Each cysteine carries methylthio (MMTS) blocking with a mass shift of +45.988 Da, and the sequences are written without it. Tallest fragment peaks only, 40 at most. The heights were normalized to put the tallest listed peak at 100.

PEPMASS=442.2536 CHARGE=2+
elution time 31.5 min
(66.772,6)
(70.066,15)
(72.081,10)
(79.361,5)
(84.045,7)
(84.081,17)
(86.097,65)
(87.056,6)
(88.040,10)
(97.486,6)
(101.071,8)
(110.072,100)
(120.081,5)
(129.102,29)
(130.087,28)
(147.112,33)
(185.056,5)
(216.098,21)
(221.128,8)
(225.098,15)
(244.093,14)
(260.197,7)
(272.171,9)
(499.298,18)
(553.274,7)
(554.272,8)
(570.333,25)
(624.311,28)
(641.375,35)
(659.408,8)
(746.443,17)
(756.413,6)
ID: HSLSQAIK
ID confidence: secure, 99%
Molecular formula: C38H66N12O12
Calculated monoisotopic mass: 882.4923 Da
Bonds covered: 5 of 7
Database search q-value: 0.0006
Protein match: Proteasome subunit beta type-1 (PRE3, P38624)
Residues: 176-183
Order not fixed by the main ion series: L3-Q5
Assignments:
imm(H): 110.07
imm(L/I): 86.10
y1: 147.11
y1-H2O: 129.10
b6: 624.31
y1-NH3: 130.09
int(SQ): 216.10
y7: 746.44
imm(K-NH3): 84.08
b2: 225.10
imm(Q): 101.07
y6: 659.41
b5: 553.27
y2: 260.20
imm(Q-NH3): 84.05

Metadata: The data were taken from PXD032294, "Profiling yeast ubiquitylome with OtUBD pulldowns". Sampled organism(s): Saccharomyces cerevisiae. Experimental condition: material: whole cell lysate, affinity pulldown eluate; medium: YPD; time: mid-exponential phase. Digestion protease: trypsin. The experiment used Q Exactive as its mass spectrometer.